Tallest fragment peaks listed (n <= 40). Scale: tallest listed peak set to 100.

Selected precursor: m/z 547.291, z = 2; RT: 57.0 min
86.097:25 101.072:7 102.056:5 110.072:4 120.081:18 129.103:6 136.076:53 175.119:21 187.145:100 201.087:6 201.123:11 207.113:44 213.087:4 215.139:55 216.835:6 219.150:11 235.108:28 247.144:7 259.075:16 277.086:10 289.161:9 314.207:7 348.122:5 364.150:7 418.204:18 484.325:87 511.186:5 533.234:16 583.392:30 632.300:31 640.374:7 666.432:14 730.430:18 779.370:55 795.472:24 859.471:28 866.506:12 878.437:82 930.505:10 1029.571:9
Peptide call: YAEM(ox)VPVLR (99%)
Molecular formula: C49H80N12O14S; From protein: Telomerase Cajal body protein 1 (WRAP53, Q9BUR4); Observed mass: 1092.567 Da
Matched peaks:
| m/z | ion |
|---|---|
| 86.097 | L/I immonium |
| 102.056 | E immonium |
| 136.076 | Y immonium |
| 175.119 | y1 |
| 207.113 | a2 |
| 235.108 | b2 |
| 348.122 | internal-AEM(ox) |
| 364.150 | b3 |
| 484.325 | y4 |
| 511.186 | b4 |
| 583.392 | y5 |
| 666.432 | y6-CH4SO |
| 730.430 | y6 |
| 795.472 | y7-CH4SO |
| 859.471 | y7 |
| 866.506 | y8-CH4SO |
| 930.505 | y8 |
Another precursor seems to contribute: TIVFVDENR (2+, m/z 546.79): b2 215.139, y2 289.161, b3 314.207, y3 418.204, y4 533.234, y5 632.300, y6 779.370, y7 878.437

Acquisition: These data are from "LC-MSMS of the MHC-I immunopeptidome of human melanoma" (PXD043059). The sample comes from Homo sapiens. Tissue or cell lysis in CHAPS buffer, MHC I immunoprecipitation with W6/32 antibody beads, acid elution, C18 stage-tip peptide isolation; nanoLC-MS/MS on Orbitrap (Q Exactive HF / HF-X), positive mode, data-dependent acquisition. Sample conditions: extract: MHC class I immunoprecipitated peptides. No protease digestion was performed before the peptides were measured.